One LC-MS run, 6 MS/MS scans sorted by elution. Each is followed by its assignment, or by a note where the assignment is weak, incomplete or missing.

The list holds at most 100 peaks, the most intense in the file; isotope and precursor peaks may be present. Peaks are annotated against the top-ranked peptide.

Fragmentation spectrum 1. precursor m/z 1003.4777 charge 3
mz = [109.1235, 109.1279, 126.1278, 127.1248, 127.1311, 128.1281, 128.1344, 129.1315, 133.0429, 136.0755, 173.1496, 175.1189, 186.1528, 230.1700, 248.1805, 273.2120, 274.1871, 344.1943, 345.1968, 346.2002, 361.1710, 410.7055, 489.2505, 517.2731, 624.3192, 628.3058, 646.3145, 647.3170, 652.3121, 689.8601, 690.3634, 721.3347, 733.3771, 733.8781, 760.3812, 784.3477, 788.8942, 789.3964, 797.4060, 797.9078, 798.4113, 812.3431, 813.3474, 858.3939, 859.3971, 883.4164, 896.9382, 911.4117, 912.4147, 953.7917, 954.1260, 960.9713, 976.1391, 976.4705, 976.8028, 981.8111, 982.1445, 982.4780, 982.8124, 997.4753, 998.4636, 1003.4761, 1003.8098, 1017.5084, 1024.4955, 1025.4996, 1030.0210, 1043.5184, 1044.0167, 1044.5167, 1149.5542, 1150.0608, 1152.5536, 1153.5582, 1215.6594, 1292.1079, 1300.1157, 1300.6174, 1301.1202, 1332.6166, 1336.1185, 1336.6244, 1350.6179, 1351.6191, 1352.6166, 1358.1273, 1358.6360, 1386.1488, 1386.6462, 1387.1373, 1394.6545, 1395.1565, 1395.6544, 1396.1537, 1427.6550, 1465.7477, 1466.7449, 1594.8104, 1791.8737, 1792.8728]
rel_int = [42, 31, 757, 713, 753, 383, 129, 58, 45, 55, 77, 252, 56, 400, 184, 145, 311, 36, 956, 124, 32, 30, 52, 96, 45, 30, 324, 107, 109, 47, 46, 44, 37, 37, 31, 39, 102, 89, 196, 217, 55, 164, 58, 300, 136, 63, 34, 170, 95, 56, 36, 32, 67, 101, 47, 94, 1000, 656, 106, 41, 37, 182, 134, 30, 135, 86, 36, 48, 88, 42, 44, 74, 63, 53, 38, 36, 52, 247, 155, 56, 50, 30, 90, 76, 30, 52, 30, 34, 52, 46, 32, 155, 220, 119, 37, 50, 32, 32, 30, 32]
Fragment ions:
126.1278 reporter
127.1248 reporter
127.1311 reporter
128.1281 reporter
128.1344 reporter
129.1315 reporter
133.0429 immonium C(cam)
136.0755 immonium Y
175.1189 y1
230.1700 tag ion
274.1871 y2
345.1968 b1
346.2002 b1 iso1
489.2505 b3
517.2731 y4
624.3192 a4
628.3058 y5-H2O
646.3145 y5
647.3170 y5 iso1
652.3121 b4
689.8601 y9++
690.3634 y9++ iso1
733.3771 y10++
733.8781 y10++ iso1
784.3477 a5
788.8942 y11-NH3++
789.3964 y11-NH3++ iso1
797.4060 y11++
797.9078 y11++ iso1
798.4113 y11++ iso2
812.3431 b5
813.3474 b5 iso1
858.3939 y7
859.3971 y7 iso1
883.4164 a6
911.4117 b6
912.4147 b6 iso1
981.8111 parent-CH4SO+++
982.1445 parent-CH4SO+++ iso1
982.4780 parent-CH4SO+++ iso2
982.8124 parent-CH4SO+++ iso3
997.4753 parent-NH3+++
1024.4955 b7
1025.4996 b7 iso1
1152.5536 b8
1153.5582 b8 iso1
1215.6594 y8
1350.6179 b10-CH4SO
1351.6191 b10-CH4SO iso1
1352.6166 b10-CH4SO iso2
1465.7477 y10
1466.7449 y10 iso1
1791.8737 y13-CH4SO
1792.8728 y13-CH4SO iso1
Assignment: [TMT6plex]-N[Deamidated]GSYC[Carbamidomethyl]VLQM[Oxidation]DQSYK[TMT6plex]PDENEVR with an M+1 precursor
Probability correct: 90%
Not ruled out: none
Taxon: Rattus norvegicus
Neutral mass: 3007.411 Da (M+1 peak)
Order taken from the database: G2-S3, M9-D10, P15-D16, N18-E19

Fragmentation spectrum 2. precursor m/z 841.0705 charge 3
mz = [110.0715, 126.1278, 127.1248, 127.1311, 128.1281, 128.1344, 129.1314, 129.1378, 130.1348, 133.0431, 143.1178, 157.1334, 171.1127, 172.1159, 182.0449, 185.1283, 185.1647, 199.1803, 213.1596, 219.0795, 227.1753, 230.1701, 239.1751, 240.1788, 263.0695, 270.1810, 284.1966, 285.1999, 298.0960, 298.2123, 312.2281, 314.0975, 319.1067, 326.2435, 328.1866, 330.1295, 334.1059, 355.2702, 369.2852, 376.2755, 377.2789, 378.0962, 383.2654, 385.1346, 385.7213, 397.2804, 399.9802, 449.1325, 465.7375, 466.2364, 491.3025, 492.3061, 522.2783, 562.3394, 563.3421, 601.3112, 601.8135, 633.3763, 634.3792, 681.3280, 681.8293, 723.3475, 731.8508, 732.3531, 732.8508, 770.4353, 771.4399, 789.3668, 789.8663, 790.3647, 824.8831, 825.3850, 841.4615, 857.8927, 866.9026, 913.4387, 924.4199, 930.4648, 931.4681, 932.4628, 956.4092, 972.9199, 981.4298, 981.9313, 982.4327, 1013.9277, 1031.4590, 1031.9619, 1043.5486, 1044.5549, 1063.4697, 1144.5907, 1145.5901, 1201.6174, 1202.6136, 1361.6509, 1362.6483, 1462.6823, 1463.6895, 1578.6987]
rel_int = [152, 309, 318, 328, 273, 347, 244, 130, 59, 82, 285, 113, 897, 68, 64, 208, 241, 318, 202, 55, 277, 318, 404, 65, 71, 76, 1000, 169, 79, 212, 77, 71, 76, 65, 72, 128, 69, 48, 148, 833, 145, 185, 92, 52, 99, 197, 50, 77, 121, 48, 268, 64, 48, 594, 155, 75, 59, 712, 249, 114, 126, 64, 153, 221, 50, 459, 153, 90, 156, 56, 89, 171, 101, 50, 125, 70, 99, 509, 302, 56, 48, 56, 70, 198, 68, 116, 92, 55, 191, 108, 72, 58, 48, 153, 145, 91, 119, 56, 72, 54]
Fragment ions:
110.0715 immonium H
126.1278 reporter
127.1248 reporter
127.1311 reporter
128.1281 reporter
128.1344 reporter
129.1314 reporter
129.1378 reporter
130.1348 reporter
133.0431 immonium C(cam)
143.1178 a2
157.1334 AI-CO internal
171.1127 b2
172.1159 b2 iso1
185.1283 AI internal
185.1647 LV-CO internal
199.1803 IL-CO internal
213.1596 LV internal
219.0795 M[Oxidation]A internal
227.1753 IL internal
230.1701 tag ion
263.0695 DM[Oxidation] internal
284.1966 b3
285.1999 b3 iso1
298.0960 C[Carbamidomethyl]H internal
298.2123 AIL internal
319.1067 TC[Carbamidomethyl]G internal
326.2435 ILV internal
328.1866 LVD internal
330.1295 VDD internal
334.1059 DM[Oxidation]A internal
369.2852 a4
376.2755 y1
377.2789 y1 iso1
378.0962 DDM[Oxidation] internal
385.7213 y5++
397.2804 b4
449.1325 DDM[Oxidation]A internal
465.7375 y6++
466.2364 y6++ iso1
491.3025 y2
492.3061 y2 iso1
522.2783 y7++
562.3394 y3
563.3421 y3 iso1
601.3112 y9++
601.8135 y9++ iso1
633.3763 y4
634.3792 y4 iso1
681.3280 y10++
681.8293 y10++ iso1
731.8508 y11++
732.3531 y11++ iso1
732.8508 y11++ iso2
770.4353 y5
771.4399 y5 iso1
789.3668 y12++
789.8663 y12++ iso1
790.3647 y12++ iso2
824.8831 y13++
825.3850 y13++ iso1
913.4387 y6-NH3
930.4648 y6
931.4681 y6 iso1
1043.5486 y7
1044.5549 y7 iso1
1144.5907 y8
1145.5901 y8 iso1
1201.6174 y9
1202.6136 y9 iso1
1361.6509 y10
1362.6483 y10 iso1
Assignment: VAILVDDM[Oxidation]ADTC[Carbamidomethyl]GTIC[Carbamidomethyl]HAADK[TMT6plex]
Probability correct: 99%
Not ruled out: none
Neutral mass: 2520.190 Da
Order taken from the database: V1-A2, V5-M8

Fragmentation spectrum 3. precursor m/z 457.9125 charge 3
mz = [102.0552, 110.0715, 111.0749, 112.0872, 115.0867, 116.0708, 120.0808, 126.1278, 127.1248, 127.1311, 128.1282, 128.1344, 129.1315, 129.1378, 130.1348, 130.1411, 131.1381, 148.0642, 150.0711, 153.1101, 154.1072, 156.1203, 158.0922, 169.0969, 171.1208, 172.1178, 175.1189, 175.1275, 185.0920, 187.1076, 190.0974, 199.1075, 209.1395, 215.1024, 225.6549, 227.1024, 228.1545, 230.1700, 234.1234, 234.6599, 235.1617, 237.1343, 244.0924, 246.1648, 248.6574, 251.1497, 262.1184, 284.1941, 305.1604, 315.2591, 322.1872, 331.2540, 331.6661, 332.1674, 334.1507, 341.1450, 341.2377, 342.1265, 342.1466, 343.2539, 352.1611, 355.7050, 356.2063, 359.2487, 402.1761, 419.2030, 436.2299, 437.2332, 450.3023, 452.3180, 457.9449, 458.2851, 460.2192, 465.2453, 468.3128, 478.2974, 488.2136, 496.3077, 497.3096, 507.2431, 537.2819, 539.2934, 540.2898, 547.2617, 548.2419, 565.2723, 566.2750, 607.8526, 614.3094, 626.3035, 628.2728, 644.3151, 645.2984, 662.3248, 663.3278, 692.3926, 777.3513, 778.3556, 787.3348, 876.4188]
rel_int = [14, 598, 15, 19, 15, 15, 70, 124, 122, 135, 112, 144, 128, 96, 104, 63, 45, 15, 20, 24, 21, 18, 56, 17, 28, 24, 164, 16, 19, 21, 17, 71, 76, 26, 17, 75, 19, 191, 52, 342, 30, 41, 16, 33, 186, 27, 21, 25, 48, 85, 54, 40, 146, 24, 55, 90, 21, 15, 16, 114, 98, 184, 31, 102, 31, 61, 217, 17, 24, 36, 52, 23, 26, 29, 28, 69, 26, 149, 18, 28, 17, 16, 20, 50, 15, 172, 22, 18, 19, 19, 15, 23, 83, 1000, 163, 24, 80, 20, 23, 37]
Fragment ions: no assignments
Assignment: none found
Neutral mass: 1370.716 Da

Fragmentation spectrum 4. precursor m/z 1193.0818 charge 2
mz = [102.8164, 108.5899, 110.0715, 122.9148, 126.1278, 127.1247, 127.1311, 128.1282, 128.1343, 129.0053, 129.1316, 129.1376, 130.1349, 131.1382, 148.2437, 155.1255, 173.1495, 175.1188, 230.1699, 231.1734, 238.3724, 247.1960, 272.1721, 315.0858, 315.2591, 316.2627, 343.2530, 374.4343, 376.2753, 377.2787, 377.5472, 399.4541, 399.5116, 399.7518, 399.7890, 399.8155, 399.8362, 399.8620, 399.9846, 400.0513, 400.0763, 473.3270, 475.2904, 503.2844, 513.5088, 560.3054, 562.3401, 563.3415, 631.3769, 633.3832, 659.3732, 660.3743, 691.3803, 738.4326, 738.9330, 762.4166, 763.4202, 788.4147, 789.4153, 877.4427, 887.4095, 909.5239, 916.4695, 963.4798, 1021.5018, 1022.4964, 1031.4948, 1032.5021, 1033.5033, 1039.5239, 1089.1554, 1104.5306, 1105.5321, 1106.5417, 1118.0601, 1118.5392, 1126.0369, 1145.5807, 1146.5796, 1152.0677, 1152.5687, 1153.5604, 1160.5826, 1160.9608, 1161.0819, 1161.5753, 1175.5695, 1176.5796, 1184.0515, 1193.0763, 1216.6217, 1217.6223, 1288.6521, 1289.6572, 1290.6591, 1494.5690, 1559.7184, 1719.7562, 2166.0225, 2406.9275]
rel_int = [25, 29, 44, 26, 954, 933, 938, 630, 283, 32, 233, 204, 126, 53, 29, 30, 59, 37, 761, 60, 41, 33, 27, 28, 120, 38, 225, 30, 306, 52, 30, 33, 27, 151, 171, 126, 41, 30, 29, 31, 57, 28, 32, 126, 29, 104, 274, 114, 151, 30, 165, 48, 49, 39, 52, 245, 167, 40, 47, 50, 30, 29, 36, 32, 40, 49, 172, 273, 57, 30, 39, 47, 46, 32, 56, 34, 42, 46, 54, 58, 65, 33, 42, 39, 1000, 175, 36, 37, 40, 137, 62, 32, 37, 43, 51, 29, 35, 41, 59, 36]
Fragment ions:
126.1278 reporter
127.1247 reporter
127.1311 reporter
128.1282 reporter
128.1343 reporter
129.1316 reporter
129.1376 reporter
130.1349 reporter
131.1382 reporter
230.1699 tag ion
231.1734 tag ion iso1
315.2591 a1
316.2627 a1 iso1
343.2530 b1
376.2753 y1
377.2787 y1 iso1
475.2904 a2
503.2844 b2
560.3054 b3
562.3401 y3
563.3415 y3 iso1
631.3769 a4
659.3732 b4
660.3743 b4 iso1
691.3803 y4
762.4166 y5
763.4202 y5 iso1
788.4147 b5
789.4153 b5 iso1
877.4427 y6
916.4695 b6
1021.5018 y8
1022.4964 y8 iso1
1031.4948 b7
1032.5021 b7 iso1
1033.5033 b7 iso2
1104.5306 y9-CH4SO
1105.5321 y9-CH4SO iso1
1106.5417 y9-CH4SO iso2
1175.5695 y10-CH4SO
1176.5796 y10-CH4SO iso1
1288.6521 y11-CH4SO
1289.6572 y11-CH4SO iso1
1290.6591 y11-CH4SO iso2
Assignment: [TMT6plex]-LC[Carbamidomethyl]GVEQDLAM[Oxidation]GSDAEGEK[TMT6plex] with an M+2 precursor
Probability correct: 99%
Not ruled out: none
Taxon: Rattus norvegicus
Neutral mass: 2384.149 Da (M+2 peak)
Order taken from the database: L8-M10, G11-S12, G16-E17

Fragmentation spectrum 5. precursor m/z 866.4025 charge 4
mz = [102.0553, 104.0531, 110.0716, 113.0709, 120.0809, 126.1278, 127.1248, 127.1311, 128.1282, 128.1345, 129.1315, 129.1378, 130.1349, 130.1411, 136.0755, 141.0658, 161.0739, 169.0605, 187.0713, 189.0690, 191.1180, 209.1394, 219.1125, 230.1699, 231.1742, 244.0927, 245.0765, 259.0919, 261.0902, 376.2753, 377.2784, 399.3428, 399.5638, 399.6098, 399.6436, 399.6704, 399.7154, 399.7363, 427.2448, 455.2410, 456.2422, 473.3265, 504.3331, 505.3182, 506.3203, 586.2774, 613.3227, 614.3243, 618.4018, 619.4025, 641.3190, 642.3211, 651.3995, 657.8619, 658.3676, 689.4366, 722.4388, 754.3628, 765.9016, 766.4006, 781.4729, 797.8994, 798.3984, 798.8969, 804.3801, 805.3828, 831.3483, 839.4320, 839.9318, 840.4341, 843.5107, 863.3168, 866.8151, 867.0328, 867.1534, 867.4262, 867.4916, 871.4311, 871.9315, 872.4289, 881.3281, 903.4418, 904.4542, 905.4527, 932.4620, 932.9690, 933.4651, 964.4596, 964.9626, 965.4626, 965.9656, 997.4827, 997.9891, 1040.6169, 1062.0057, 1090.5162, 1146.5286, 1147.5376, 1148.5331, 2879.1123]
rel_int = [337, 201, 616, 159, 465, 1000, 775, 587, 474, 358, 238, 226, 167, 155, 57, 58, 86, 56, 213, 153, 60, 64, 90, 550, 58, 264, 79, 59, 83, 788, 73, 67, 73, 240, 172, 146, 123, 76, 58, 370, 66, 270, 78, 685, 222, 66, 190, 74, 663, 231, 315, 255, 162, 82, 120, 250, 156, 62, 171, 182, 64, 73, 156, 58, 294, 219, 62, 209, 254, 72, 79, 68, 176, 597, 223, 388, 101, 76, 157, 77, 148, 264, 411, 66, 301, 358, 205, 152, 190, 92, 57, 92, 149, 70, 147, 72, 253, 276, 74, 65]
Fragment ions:
102.0553 immonium E
104.0531 immonium M
110.0716 immonium H
120.0809 immonium F
126.1278 reporter
127.1248 reporter
127.1311 reporter
128.1282 reporter
128.1345 reporter
129.1315 reporter
129.1378 reporter
130.1349 reporter
130.1411 reporter
136.0755 immonium Y
161.0739 GM-CO internal
169.0605 GE-H2O internal
187.0713 GE internal
189.0690 GM internal
191.1180 a2
219.1125 b2
230.1699 tag ion
231.1742 tag ion iso1
244.0927 GEG internal
245.0765 ED internal
259.0919 EE internal
261.0902 ME internal
376.2753 y1
377.2784 y1 iso1
427.2448 a4
455.2410 b4
456.2422 b4 iso1
505.3182 y2
506.3203 y2 iso1
586.2774 VHWY internal
613.3227 a5
614.3243 a5 iso1
618.4018 y3
619.4025 y3 iso1
641.3190 b5
642.3211 b5 iso1
689.4366 y4
765.9016 y12-CH4SO++
766.4006 y12-CH4SO++ iso1
797.8994 y12++
804.3801 b6
805.3828 b6 iso1
839.4320 y13-CH4SO++
839.9318 y13-CH4SO++ iso1
840.4341 y13-CH4SO++ iso2
843.5107 y6-CH4SO
871.4311 y13++
871.9315 y13++ iso1
872.4289 y13++ iso2
903.4418 b7
932.4620 y15-CH4SO++
932.9690 y15-CH4SO++ iso1
933.4651 y15-CH4SO++ iso2
964.4596 y15++
964.9626 y15++ iso1
965.4626 y15++ iso2
965.9656 y15++ iso3
1146.5286 b10
1147.5376 b10 iso1
1148.5331 b10 iso2
Assignment: AFVHWYVGEGMEEGEFSEAREDM[Oxidation]AALEK[TMT6plex]
Probability correct: 99%
Not ruled out: none
Neutral mass: 3461.581 Da
Order taken from the database: A1-F2, V3-H4, G8-G10, M11-E13, G14-E15, S17-A24

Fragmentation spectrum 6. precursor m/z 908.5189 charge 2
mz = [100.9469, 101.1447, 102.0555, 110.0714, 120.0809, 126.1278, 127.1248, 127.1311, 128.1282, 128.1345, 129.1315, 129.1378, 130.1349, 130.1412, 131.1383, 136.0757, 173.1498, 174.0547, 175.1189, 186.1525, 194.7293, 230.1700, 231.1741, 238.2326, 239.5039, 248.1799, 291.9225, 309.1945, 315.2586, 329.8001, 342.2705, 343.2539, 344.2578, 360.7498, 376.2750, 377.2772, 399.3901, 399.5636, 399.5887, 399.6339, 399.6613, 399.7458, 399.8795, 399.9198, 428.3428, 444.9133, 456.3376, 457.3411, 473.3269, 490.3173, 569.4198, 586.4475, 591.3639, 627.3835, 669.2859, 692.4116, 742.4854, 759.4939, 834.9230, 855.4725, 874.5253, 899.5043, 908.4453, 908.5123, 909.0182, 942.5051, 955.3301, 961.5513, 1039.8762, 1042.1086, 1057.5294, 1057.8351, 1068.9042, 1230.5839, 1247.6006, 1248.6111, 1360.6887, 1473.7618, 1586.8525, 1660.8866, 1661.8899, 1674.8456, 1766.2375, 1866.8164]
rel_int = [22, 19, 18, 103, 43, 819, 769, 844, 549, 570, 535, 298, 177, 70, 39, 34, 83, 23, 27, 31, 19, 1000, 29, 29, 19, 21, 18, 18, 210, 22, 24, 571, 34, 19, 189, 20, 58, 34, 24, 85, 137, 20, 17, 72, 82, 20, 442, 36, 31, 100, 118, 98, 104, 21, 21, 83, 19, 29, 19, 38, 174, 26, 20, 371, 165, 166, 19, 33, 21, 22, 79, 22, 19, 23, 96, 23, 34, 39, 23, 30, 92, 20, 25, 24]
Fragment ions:
126.1278 reporter
127.1248 reporter
127.1311 reporter
128.1282 reporter
128.1345 reporter
129.1315 reporter
129.1378 reporter
130.1349 reporter
130.1412 reporter
131.1383 reporter
136.0757 immonium Y
230.1700 tag ion
231.1741 tag ion iso1
315.2586 a1
343.2539 b1
344.2578 b1 iso1
376.2750 y1
377.2772 y1 iso1
428.3428 a2
456.3376 b2
457.3411 b2 iso1
490.3173 y2
569.4198 b3
591.3639 y3
692.4116 y4
759.4939 b4
855.4725 y5
874.5253 b5
899.5043 parent-H2O++
908.5123 parent++
909.0182 parent++ iso1
942.5051 y6
961.5513 b6
1057.5294 y7
1230.5839 y8-NH3
1247.6006 y8
1248.6111 y8 iso1
1360.6887 y9
1473.7618 y10
Assignment: [TMT6plex]-LIIW[Trp->Kynurenin]DSYTTNK[TMT6plex]
Probability correct: 90%
Not ruled out: none
Neutral mass: 1815.023 Da
Order taken from the database: none

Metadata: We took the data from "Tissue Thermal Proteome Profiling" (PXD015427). The sample was obtained from Rattus norvegicus. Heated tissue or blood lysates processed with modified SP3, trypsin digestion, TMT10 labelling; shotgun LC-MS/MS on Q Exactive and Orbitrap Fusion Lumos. The sample was digested using trypsin. Ions fragmented via HCD.